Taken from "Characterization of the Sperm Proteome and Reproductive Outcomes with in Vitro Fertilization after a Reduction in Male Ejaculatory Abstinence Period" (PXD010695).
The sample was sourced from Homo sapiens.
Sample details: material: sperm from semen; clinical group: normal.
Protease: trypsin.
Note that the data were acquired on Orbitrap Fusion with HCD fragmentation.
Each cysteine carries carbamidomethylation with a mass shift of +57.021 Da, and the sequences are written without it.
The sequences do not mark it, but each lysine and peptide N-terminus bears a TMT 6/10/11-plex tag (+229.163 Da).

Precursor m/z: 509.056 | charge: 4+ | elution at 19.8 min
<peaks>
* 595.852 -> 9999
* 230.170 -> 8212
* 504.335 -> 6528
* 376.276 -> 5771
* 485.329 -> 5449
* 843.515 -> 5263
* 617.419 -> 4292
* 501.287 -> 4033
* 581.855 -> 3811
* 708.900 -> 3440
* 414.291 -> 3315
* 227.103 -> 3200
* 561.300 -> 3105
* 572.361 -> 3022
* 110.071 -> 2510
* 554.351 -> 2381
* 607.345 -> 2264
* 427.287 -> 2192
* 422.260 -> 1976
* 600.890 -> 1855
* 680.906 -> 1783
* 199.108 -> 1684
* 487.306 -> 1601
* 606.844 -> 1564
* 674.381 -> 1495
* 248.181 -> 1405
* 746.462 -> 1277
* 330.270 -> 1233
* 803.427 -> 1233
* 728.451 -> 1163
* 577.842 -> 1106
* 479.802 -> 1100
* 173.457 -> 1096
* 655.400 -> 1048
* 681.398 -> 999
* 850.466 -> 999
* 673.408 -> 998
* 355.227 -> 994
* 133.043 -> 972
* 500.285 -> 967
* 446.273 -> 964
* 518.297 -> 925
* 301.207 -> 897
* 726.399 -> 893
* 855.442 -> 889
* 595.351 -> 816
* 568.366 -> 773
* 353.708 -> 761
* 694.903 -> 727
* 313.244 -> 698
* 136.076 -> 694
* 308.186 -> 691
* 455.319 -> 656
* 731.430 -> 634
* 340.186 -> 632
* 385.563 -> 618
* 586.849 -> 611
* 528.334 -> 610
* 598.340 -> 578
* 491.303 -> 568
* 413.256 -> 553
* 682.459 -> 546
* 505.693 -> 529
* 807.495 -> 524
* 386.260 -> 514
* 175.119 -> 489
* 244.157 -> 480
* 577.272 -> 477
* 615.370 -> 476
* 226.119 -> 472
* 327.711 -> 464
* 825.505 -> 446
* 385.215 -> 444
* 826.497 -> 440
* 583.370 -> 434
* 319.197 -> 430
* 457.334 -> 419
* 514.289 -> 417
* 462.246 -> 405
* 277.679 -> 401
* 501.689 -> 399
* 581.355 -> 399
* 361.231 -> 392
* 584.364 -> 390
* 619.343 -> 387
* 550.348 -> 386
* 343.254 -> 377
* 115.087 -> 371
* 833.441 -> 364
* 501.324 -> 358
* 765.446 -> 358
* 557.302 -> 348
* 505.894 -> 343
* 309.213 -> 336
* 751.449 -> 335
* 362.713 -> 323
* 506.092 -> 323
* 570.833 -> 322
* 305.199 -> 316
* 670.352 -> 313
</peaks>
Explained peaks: 376.276 = y1 +K | 504.335 = y2 +Q | 617.419 = y3 +L | 309.213 = y3^2+ | 746.462 = y4 +E | 843.515 = y5 +P | 422.260 = y5^2+ | 600.890 = y6^2+ +K | 680.906 = y7^2+ +C | 731.430 = y8^2+ +T | 301.207 = b1 +A | 414.291 = b2 +L | 485.329 = b3 +A | 572.361 = b4 +S | 673.408 = b5 +T | 833.441 = b6 +C | 595.852 = b7^2+ +K | 708.900 = b9^2+ +PE | 765.446 = b10^2+ +L | 487.306 = y2-NH3 | 244.157 = y2-NH3^2+ | 728.451 = y4-H2O | 825.505 = y5-H2O | 413.256 = y5-H2O^2+ | 554.351 = b4-H2O | 655.400 = b5-H2O | 586.849 = b7-H2O^2+ | 457.334 = a3 | 199.108 = internal-PE-CO | 227.103 = internal-PE | 340.186 = internal-PEL | 455.319 = internal-KP | 518.297 = internal-CK | 584.364 = internal-KPE | 619.343 = internal-TCK | 133.043 = C(cam) immonium | 230.170 = whole tag
Best hit: ALASTCKPELQK, confident, 99%
Modifications: only the fixed ones | Formula: C81[13C]12H160N19[15N]3O25S | Theoretical neutral mass: 2032.1959 Da | Explained intensity: 60% | Backbone bonds with an ion: 11 of 11 | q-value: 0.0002 | Protein's organism: Homo sapiens